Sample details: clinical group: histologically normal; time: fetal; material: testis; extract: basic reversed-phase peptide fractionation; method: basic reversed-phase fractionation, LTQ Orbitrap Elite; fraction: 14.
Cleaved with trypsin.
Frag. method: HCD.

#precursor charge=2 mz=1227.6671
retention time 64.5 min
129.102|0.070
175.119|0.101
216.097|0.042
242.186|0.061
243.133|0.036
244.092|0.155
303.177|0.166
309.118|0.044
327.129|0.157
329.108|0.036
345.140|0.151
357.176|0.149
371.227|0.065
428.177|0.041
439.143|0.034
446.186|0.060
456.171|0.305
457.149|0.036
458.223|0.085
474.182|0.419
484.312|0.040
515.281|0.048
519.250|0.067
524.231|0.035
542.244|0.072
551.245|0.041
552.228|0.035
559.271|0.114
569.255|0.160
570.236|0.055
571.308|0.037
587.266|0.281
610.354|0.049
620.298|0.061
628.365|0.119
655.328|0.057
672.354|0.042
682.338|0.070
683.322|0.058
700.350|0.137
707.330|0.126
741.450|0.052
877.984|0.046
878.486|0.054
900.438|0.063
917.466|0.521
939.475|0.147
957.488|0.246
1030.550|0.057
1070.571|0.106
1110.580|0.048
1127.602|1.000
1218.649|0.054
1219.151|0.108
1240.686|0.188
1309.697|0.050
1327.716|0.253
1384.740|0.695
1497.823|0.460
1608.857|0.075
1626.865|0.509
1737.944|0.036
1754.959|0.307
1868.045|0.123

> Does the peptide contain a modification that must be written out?
No modification to report.

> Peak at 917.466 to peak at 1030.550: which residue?
Taking the difference yields 113.084, in agreement with leucine or isoleucine (L/I), residue mass 113.084.

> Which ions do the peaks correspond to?
* 175.12 = y1+ +R
* 303.18 = y2+ +Q
* 519.25 = y4+ +SE
* 620.30 = y5+ +T
* 707.33 = y6+ +S
* 917.47 = y8+ +PL
* 1030.55 = y9+ +L
* 1240.69 = y11+ +LP
* 1384.74 = y13+ +GS
* 1497.82 = y14+ +L
* 1626.87 = y15+ +E
* 1754.96 = y16+ +K
* 877.98 = y16++
* 1868.05 = y17+ +L
* 345.14 = b3+ +ETN
* 474.18 = b4+ +E
* 587.27 = b5+ +L
* 700.35 = b6+ +L
* 957.49 = b8+ +KE
* 1070.57 = b9+ +L
* 1327.72 = b12+ +GSL
* 900.44 = y8-NH3+
* 1608.86 = y15-H2O+
* 1737.94 = y16-NH3+
* 327.13 = b3-H2O+
* 456.17 = b4-H2O+
* 569.26 = b5-H2O+
* 570.24 = b5-NH3+
* 682.34 = b6-H2O+
* 683.32 = b6-NH3+
* 939.48 = b8-H2O+
* 1309.70 = b12-H2O+
* 446.19 = a4+
* 559.27 = a5+
* 672.35 = a6+
* 1218.65 = precursor-H2O++
* 1219.15 = precursor-NH3++
* 216.10 = int(TN)
* 242.19 = int(LK)
* 243.13 = int(EL)
* 244.09 = int(NE)
* 357.18 = int(NEL)
* 371.23 = int(LKE)
* 458.22 = int(TNEL)
* 484.31 = int(ELLK)
* 878.49 = y16++ 13C

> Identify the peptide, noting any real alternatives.
ETNELLKELGSLPLPLSTSEQR
Reliability: secure, 99%